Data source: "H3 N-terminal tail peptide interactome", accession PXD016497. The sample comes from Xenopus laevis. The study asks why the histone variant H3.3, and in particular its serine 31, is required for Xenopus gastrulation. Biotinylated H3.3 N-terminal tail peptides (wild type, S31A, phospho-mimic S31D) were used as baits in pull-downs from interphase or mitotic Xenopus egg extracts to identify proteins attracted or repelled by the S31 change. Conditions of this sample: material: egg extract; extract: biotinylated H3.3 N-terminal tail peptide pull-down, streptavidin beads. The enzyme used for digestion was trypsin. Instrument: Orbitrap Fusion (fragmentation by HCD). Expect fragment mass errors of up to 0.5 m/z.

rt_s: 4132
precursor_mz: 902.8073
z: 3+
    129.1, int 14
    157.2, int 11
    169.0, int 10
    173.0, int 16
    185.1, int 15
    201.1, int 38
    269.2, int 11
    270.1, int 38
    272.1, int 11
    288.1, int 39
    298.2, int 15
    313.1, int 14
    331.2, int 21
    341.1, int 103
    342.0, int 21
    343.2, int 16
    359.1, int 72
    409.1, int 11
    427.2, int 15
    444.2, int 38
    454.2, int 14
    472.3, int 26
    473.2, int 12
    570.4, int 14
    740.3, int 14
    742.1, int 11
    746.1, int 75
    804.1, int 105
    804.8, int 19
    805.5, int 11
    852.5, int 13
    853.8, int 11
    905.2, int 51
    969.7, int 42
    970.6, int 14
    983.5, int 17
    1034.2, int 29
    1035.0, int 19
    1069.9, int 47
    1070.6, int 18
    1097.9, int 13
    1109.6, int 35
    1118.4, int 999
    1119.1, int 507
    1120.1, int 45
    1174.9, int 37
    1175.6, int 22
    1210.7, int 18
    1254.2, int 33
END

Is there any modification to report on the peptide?
None to report.

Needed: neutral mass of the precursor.
That works out to 2705.400 Da: (m/z − 1.00728) × 3.

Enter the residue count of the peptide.
It has 26 residues.

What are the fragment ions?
[(201.1, "b2"), (270.1, "b3-18"), (288.1, "b3"), (331.2, "y3"), (341.1, "b4-18"), (359.1, "b4"), (472.3, "b5"), (804.1, "y15^2"), (905.2, "y17^2"), (969.7, "y18^2"), (1034.2, "y19^2"), (1069.9, "y20^2"), (1118.4, "y21^2"), (1174.9, "y22^2")]

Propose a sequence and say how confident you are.
AESAIPAEESDQLLIRPLGAGQEVGR
Estimated confidence: 0.99

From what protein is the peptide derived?
Cleavage and polyadenylation specificity factor subunit 3 (cpsf3.L, Q5XGZ1), residues 7 to 32; it is shared, with other genes numbering 1.

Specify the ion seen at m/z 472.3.
The ion observed at m/z 472.3 is b5. It represents the first 5 residues (AESAI), charge 1+.

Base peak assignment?
m/z 1118.4 is identified as y21^2, representing the last 21 residues (PAEESDQLLIRPLGAGQEVGR), charge 2+.

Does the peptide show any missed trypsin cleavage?
No.